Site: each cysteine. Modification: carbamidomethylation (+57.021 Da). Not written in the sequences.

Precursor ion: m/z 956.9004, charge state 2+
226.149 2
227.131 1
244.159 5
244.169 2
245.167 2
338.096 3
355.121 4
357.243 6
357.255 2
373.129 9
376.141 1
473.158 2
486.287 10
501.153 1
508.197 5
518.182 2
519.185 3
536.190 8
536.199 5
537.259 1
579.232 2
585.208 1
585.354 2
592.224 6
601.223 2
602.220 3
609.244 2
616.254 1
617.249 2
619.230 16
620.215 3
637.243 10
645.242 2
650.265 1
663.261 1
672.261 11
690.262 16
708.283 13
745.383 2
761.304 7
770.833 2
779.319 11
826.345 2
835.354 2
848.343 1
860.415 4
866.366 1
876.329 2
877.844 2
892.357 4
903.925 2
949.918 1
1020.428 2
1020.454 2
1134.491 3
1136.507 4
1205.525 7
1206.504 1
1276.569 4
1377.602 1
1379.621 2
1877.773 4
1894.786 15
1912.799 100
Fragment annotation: y(2) at 244.169, y(3) at 357.255, y(4) at 486.287, y(5) at 585.354, y(6) at 745.383, y(7) at 860.415, y(8) at 1020.454, y(9) at 1134.491, y(10) at 1205.525, y(11) at 1276.569, y(12) at 1377.602, y(13)++ at 770.833, y(14)++ at 835.354, b(3) at 373.129, b(4) at 536.199, b(5) at 637.243, b(6) at 708.283, b(7) at 779.319, y(14)-H2O++ at 826.345, b(3)-H2O at 355.121, b(4)-H2O at 518.182, b(5)-H2O at 619.230, b(5)-NH3 at 620.215, b(6)-H2O at 690.262, b(7)-H2O at 761.304, b(8)-NH3 at 876.329, precursor at 1912.799
Ranked matches:
1. ENEYTAANCDCVELPK, 99%
Chemical formula: C78H121N21O31S2 | Calculated monoisotopic mass: 1911.7979 Da | Share of listed intensity explained: 68% | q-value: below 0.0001

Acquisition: Digested with trypsin.